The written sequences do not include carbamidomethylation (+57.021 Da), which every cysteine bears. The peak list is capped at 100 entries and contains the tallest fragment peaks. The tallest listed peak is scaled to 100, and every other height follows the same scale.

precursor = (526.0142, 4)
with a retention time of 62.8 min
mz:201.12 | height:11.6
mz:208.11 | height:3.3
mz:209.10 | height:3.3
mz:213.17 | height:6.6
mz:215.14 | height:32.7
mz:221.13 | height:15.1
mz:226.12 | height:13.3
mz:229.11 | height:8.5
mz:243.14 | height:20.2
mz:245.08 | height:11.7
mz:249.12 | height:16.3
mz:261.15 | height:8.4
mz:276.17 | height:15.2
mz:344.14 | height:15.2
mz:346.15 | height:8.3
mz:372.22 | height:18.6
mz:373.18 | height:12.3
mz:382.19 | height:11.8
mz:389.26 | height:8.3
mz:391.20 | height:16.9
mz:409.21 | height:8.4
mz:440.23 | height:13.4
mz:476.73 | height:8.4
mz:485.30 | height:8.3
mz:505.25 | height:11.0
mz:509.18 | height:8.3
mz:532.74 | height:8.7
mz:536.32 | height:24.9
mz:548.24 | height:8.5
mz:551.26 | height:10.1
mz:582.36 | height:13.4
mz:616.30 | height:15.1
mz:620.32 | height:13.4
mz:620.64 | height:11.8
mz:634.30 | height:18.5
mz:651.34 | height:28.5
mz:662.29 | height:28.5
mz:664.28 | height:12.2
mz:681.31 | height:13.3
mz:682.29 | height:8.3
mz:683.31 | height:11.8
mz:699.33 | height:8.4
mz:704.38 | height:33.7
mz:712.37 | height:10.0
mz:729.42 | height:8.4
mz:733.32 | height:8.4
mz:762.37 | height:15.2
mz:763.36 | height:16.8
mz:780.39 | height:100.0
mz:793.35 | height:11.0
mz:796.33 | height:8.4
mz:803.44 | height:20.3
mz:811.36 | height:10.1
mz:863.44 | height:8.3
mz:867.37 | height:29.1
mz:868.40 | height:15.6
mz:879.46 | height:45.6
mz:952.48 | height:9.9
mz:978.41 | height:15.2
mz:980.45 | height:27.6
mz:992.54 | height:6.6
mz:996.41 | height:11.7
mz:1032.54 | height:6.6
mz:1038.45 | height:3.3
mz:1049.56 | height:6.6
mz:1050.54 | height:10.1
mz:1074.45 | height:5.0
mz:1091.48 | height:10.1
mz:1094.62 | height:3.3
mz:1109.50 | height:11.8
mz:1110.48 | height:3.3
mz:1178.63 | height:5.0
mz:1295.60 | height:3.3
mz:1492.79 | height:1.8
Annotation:
261.15	y2
536.32	y4
651.34	y5
780.39	y6
879.46	y7
440.23	y7²⁺
992.54	y8
1049.56	y9
620.32	y16³⁺
243.14	b2
1109.50	b10
372.22	y3-NH3
762.37	y6-H2O
763.36	y6-NH3
382.19	y6-NH3²⁺
1032.54	y9-NH3
1091.48	b10-H2O
215.14	a2
344.14	internal VED
Putative IDs: {"LEADLHNMQGLVEDFKNK": "90%"}
Modifications: none
Chemical formula: C91H145N25O30S
Theoretical neutral mass: 2100.0310 Da
Residues whose order the peaks leave open: L1-E2, A3-Q9, F15-K16, N17-K18

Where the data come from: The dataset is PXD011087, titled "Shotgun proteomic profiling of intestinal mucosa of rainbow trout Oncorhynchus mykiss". The specimen is from Oncorhynchus mykiss. Sample details: material: posterior intestinal mucosa; treatment: Yersinia ruckeri biotype 2 (A7959-11) bath exposure; time: 3 days post exposure; extract: FASP tryptic digest. Digestion enzyme: trypsin. Which instrument? TripleTOF 5600.